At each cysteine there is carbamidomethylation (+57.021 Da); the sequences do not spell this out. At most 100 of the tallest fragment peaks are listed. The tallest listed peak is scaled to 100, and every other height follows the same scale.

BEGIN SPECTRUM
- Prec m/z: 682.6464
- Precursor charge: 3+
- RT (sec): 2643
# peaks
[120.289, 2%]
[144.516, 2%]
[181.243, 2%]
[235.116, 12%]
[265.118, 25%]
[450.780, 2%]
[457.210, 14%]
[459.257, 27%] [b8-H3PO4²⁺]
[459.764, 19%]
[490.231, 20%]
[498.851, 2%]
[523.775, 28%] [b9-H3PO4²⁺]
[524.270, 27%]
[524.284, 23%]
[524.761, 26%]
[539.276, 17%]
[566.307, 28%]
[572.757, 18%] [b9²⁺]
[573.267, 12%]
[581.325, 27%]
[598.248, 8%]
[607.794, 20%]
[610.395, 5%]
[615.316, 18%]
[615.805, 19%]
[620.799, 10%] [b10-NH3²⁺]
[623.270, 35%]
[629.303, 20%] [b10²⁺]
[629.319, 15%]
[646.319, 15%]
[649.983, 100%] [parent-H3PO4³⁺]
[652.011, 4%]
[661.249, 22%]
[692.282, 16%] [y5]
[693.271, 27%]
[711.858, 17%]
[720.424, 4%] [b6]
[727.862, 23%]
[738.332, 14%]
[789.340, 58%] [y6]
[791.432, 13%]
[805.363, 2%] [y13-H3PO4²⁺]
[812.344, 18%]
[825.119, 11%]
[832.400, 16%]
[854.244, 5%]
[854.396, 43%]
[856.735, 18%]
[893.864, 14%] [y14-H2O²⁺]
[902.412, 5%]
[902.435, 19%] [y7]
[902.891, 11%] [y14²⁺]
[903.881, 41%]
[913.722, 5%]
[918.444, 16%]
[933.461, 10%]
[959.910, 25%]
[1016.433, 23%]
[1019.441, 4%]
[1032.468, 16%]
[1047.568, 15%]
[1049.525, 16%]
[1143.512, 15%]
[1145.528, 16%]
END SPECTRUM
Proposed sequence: IKPHLMS[+79.9663]QELPEDWDK (prob. 90%)
Mods: phosphorylation on S7 | Molecular formula: C88H137N22O30PS | Backbone bonds with an ion: 5 of 15 | Protein: Protein disulfide-isomerase (P4HB, P07237) | Observed mass: 2044.917 Da

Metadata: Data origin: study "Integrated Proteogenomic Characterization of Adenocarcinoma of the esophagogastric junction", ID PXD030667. The specimen is from Homo sapiens. The peptides result from digestion with trypsin. Data were collected on autoflex.